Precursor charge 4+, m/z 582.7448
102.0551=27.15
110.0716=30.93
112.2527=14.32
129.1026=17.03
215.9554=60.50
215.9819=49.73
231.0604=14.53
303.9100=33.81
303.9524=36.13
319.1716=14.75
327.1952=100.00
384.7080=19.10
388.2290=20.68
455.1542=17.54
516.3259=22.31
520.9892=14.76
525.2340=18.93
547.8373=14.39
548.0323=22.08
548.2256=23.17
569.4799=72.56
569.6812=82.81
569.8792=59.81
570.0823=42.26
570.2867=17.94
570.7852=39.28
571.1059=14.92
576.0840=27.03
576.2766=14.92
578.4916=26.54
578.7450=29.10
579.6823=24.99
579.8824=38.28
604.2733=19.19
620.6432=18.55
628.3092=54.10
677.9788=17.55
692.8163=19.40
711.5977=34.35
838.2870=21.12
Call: DDSHSAEDSEDEKDDHKNVR
Confidence: 0.90
Mods: none
Molecular formula: C90H138N30O43
Monoisotopic mass: 2326.9534 Da
Mass error: -1.4 ppm
Taxon: Mus musculus
Precursor neutral mass: 2326.950 Da
What each peak is: 388.23 y3, 516.33 y4, 327.20 y5++, 384.71 y6++, 570.79 y9++, 628.31 y10++, 692.82 y11++, 525.23 y18++++, 231.06 b2, 455.15 b4, 838.29 b15++, 578.49 prec-NH3++++, 102.06 imm. E, 110.07 imm. H, 578.75 prec-NH3++++ isotope

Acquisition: The sample derives from Mus musculus. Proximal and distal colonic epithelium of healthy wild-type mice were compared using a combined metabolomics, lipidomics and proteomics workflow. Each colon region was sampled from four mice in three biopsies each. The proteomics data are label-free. Experimental condition: genotype: wild type; health: healthy. The proteins were cleaved with trypsin. Recorded with HCD fragmentation (instrument: Q Exactive HF-X).